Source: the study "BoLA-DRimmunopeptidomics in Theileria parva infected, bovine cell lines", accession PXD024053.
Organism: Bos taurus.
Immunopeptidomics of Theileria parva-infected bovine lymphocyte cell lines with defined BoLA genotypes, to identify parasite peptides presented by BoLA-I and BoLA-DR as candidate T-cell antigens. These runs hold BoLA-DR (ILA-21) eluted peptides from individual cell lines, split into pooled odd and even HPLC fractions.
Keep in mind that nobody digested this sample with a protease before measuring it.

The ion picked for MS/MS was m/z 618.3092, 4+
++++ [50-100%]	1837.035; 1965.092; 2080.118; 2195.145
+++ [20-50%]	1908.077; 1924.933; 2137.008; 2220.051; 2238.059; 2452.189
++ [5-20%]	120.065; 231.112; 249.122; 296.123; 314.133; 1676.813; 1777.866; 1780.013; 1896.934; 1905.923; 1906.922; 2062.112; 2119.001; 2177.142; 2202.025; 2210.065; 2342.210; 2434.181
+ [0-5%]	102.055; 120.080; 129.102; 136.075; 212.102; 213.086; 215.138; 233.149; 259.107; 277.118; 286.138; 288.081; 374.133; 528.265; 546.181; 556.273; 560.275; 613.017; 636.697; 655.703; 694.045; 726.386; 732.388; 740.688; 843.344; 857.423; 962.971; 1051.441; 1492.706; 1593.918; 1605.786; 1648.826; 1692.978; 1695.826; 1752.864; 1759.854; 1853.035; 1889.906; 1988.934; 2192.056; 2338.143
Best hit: NPTKDGDDAHEAKLIATFPDTLT
Assignment confidence: confident
Not ruled out: none
Modified residues: none
Monoisotopic mass: 2469.2023 Da
Matched intensity: 37%
Cleavages seen: 12 of 22
Source protein: Integrin alpha-6 (ITGA6, E1BFQ6)
Order not fixed by the main ion series: N1-P2, T3-D5, G6-D8, A9-H10, E11-L14, P19-D20
Explained peaks:
  102.06 y1-18
  120.07 y1
  120.08 imm F
  212.10 b2
  215.14 y2-18
  233.15 y2
  288.08 DGD internal
  296.12 b3-17
  314.13 PDT internal
  528.27 y5-18
  556.27 b5
  843.34 b8
  962.97 b18^2+
  1051.44 b10
  1492.71 b14
  1605.79 b15
  1648.83 a16
  1676.81 b16
  1759.85 b17-18
  1777.87 b17
  1896.93 y18-18
  1906.92 b18-18
  1924.93 b18
  2119.00 b20-18
  2137.01 b20
  2210.07 a21
  2220.05 b21-18
  2238.06 b21
  2338.14 y22-18
Probable co-eluting peptide: EFDDGAGSVLRIQPLRVQRDEA, charge 4, m/z 618.57; its peaks: b2 277.12, y13 1593.92, y14 1692.98, y15 1780.01, y16 1837.04, y17 1908.08, y18 1965.09, y19 2080.12, y20 2195.15, y21 2342.21